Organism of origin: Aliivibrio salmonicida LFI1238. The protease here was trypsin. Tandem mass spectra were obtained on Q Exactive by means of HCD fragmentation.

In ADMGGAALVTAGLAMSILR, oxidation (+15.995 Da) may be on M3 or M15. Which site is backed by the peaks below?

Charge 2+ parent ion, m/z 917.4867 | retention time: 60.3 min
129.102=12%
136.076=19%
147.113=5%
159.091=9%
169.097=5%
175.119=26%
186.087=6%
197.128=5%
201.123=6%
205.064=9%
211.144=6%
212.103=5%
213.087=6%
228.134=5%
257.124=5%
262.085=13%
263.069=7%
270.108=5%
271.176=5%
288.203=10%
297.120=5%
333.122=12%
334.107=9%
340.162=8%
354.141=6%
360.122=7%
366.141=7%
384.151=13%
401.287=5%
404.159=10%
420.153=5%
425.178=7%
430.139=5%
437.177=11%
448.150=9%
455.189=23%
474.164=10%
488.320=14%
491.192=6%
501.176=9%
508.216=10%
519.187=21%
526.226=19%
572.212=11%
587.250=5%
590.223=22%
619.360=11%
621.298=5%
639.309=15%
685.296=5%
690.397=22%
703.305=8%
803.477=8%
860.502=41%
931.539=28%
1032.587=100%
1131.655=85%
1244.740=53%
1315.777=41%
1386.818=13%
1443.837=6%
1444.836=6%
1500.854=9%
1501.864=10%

The modification sits at M3, so the peptide is ADM(ox)GGAALVTAGLAMSILR. y10 at 1032.587, y11 at 1131.655 and y12 at 1244.740: consistent with M3, not with M15.

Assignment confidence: high
Explained peaks: 1032.587 y10, 1131.655 y11, 1244.740 y12, 860.502 y8, 1315.777 y13, 931.539 y9, 175.119 y1, 455.189 b6-CH4SO, 690.397 y6, 590.223 b7, 519.187 b6, 526.226 b7-CH4SO, 639.309 b8-CH4SO, 488.320 y4, 262.085 internal M(ox)GG, 384.151 b5-CH4SO, 1386.818 y14, 333.122 internal M(ox)GGA, 572.212 b7-H2O, 619.360 y5, 1501.864 y16 13C, 288.203 y2, 448.150 b5, 334.107 b3, 1500.854 y16, 205.064 internal M(ox)G, 501.176 b6-H2O, 703.305 b8, 803.477 y7, 263.069 internal DM(ox), 1444.836 y15 13C, 186.087 internal GGA, 491.192 a6, 1443.837 y15, 201.123 internal VT, 271.176 y2-NH3, 270.108 b3-CH4SO, 420.153 a5, 685.296 b8-H2O, 430.139 b5-H2O, 401.287 y3, 257.124 internal GGAA